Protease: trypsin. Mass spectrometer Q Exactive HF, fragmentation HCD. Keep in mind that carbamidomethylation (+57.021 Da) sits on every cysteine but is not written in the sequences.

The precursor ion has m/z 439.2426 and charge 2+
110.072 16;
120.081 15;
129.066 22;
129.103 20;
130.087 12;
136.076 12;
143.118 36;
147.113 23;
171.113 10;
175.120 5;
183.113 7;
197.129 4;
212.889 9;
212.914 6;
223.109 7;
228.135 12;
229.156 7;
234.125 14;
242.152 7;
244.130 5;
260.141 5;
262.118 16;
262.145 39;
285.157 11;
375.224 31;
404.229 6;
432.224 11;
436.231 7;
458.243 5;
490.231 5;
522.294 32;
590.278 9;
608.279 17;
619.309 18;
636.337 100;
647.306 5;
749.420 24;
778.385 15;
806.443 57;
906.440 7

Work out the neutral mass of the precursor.
Using (m/z − 1.00728) × 2, the mass is 876.471 Da.

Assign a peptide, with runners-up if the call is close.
{"AGINFIDK": "high"}

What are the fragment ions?
y1 = 147.11 | y3 = 375.22 | y4 = 522.29 | y5 = 636.34 | y6 = 749.42 | y7 = 806.44 | b2 = 129.07 | b3 = 242.15 | y1-H2O = 129.10 | y1-NH3 = 130.09 | y2-H2O = 244.13 | y5-NH3 = 619.31 | internal GI-CO = 143.12 | internal GI = 171.11 | internal IN = 228.14 | internal NF-CO = 234.13 | internal NF = 262.12 | internal GIN = 285.16 | internal GINF = 432.22 | internal NFID = 490.23 | Imm-F = 120.08

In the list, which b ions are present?
b2 and b3.